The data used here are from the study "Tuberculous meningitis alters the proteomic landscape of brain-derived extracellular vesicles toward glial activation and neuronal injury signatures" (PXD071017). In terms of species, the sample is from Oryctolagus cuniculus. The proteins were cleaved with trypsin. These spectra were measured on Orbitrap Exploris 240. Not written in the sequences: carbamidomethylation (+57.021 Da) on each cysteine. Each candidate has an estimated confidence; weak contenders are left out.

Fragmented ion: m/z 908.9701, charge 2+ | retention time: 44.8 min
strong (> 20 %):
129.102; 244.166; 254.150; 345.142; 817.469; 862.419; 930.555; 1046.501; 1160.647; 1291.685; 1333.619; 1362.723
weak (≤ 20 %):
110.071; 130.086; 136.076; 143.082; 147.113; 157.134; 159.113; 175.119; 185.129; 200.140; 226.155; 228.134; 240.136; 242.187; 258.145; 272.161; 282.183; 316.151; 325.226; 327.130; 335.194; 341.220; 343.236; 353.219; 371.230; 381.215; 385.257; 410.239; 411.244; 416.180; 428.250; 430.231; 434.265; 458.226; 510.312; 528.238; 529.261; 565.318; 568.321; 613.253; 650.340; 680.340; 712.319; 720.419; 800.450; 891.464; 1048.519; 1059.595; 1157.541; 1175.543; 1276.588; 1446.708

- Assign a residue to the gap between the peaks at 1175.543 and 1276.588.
  The match is threonine (T): gap 101.045, residue mass 101.048.

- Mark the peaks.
  129.10 (y1-H2O), 130.09 (y1-NH3), 147.11 (y1), 157.13 (a2), 185.13 (b2), 240.14 (int ASV-H2O), 244.17 (a3), 254.15 (b3-H2O), 258.15 (int ASV), 272.16 (b3), 316.15 (int SEV), 335.19 (y3), 343.24 (a4), 353.22 (b4-H2O), 371.23 (b4), 434.27 (y4), 650.34 (y6), 862.42 (y8), 1046.50 (y10), 1157.54 (y11-H2O), 1175.54 (y11), 1276.59 (y12), 1333.62 (y13), 1446.71 (y14)

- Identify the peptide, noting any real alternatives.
  LASVLGTEPSPDSEVTSK
Match confidence: 0.90
Competing matches: none

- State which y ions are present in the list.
  y1, y3, y4, y6, y8, y10, y11, y12, y13 and y14.

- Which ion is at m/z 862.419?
  The ion y8 gives the peak at m/z 862.419; it corresponds to the last 8 residues (PDSEVTSK), charge 1+.

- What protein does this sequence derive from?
  Dipeptidyl peptidase 3 (DPP3, G1T090), residues 216 to 233.